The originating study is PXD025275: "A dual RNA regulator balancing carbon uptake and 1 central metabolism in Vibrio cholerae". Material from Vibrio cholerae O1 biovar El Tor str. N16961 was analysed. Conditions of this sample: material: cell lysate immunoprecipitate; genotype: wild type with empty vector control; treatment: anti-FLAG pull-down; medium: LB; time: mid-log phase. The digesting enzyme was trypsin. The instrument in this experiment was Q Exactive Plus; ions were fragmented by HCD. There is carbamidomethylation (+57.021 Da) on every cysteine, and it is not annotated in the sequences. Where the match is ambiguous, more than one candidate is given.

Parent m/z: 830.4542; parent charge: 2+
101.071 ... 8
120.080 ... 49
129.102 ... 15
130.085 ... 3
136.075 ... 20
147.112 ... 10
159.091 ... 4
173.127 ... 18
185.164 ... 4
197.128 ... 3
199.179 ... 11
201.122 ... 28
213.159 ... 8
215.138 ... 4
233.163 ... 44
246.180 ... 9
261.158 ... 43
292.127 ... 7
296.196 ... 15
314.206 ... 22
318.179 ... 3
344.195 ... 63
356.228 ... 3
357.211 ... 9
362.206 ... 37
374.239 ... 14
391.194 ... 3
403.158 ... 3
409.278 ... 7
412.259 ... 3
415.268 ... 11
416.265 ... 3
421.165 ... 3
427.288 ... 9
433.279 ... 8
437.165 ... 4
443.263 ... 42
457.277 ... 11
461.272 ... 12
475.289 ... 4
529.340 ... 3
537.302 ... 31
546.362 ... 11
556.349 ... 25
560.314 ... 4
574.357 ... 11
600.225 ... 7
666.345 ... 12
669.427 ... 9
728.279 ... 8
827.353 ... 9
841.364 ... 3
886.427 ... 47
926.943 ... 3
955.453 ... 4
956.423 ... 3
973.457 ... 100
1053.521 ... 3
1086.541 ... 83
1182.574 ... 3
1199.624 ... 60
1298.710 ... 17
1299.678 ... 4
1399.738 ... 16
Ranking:
- FLTVLISGYEYQVK (0.99)
Chemical formula: C80H122N16O22
Monoisotopic mass: 1658.8920 Da
Error: +1.1 ppm
Intensity explained: 88%
Protein: DNA-binding response regulator (VC_A0532, Q9KM56)
Residues: 19-32
Taxon: Vibrio cholerae
Ions assigned:
| m/z | ion |
|---|---|
| 147.112 | y1 |
| 246.180 | y2 |
| 374.239 | y3 |
| 537.302 | y4 |
| 666.345 | y5 |
| 886.427 | y7 |
| 973.457 | y8 |
| 1086.541 | y9 |
| 1199.624 | y10 |
| 1399.738 | y12 |
| 261.158 | b2 |
| 362.206 | b3 |
| 461.272 | b4 |
| 574.357 | b5 |
| 129.102 | y1-H2O |
| 130.085 | y1-NH3 |
| 356.228 | y3-H2O |
| 357.211 | y3-NH3 |
| 955.453 | y8-H2O |
| 956.423 | y8-NH3 |
| 344.195 | b3-H2O |
| 443.263 | b4-H2O |
| 556.349 | b5-H2O |
| 669.427 | b6-H2O |
| 233.163 | a2 |
| 433.279 | a4 |
| 546.362 | a5 |
| 173.127 | TV-CO internal |
| 185.164 | VL-CO internal |
| 197.128 | LT-H2O internal |
| 201.122 | TV internal |
| 213.159 | VL internal |
| 215.138 | LT internal |
| 292.127 | YQ internal |
| 296.196 | LTV-H2O internal |
| 314.206 | LTV internal |
| 391.194 | YQV internal |
| 427.288 | LTVL internal |
| 437.165 | SGYE internal |
| 101.071 | imm Q |
| 120.080 | imm F |
| 136.075 | imm Y |